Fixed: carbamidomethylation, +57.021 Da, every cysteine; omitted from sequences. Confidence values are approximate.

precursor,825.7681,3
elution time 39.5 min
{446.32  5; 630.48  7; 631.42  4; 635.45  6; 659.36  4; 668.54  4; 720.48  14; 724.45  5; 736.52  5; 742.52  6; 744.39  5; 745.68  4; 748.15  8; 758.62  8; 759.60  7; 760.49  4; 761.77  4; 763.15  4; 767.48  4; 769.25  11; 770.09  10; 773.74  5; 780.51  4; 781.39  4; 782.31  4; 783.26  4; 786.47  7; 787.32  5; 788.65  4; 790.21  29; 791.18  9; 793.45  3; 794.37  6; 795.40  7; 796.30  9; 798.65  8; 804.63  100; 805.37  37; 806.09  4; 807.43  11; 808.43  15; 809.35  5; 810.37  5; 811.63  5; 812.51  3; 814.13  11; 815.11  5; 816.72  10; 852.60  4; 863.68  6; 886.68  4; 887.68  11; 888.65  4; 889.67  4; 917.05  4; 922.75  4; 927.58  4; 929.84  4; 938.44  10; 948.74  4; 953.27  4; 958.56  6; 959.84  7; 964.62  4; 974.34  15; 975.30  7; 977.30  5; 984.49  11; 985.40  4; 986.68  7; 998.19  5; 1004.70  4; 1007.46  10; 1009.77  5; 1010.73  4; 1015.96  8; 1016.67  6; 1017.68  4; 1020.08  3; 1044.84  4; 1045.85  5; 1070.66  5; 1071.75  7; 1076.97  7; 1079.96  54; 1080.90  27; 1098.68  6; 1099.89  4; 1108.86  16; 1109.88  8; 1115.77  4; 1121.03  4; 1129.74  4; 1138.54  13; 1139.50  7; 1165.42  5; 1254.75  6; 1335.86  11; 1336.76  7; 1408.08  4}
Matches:
* GLM[+15.9949]PNPKTGTVTFEVEKAIGEIK - 0.99
Elemental formula: C110H183N27O35S | Monoisotopic mass: 2474.3091 Da | Explained intensity: 20% | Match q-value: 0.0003 | Protein: Large ribosomal subunit protein uL1 (rplA, Q06797) | Location: 135-157 | Organism: Bacillus subtilis | Residues whose order the peaks leave open: G1-L2, P4-N5, P6-F13, A18-I19, G20-E21, I22-K23
Peaks accounted for:
m/z 1079.96: y20^2
m/z 1108.86: b21^2
m/z 974.34: y18^2
m/z 720.48: y20^3
m/z 887.68: y8
m/z 769.25: y21^3
m/z 1015.96: b19^2
m/z 758.62: y7
m/z 986.68: y9
m/z 630.48: y6
m/z 446.32: y4
m/z 888.65: y8 M+1
m/z 1115.77: y10
m/z 631.42: y6 M+1

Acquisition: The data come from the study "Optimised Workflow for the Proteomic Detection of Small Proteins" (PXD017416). Sampled organism(s): Bacillus subtilis subsp. subtilis str. 168. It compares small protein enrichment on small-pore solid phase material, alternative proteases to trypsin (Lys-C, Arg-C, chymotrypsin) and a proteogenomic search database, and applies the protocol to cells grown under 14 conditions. Recorded for this sample: strain: 168 trp+; material: cells (intracellular proteins); extract: Arg-C digest; method: LTQ Orbitrap Elite, CID. Digest: trypsin. Which fragmentation method? CID. Fragment m/z values are accurate only to about 0.5.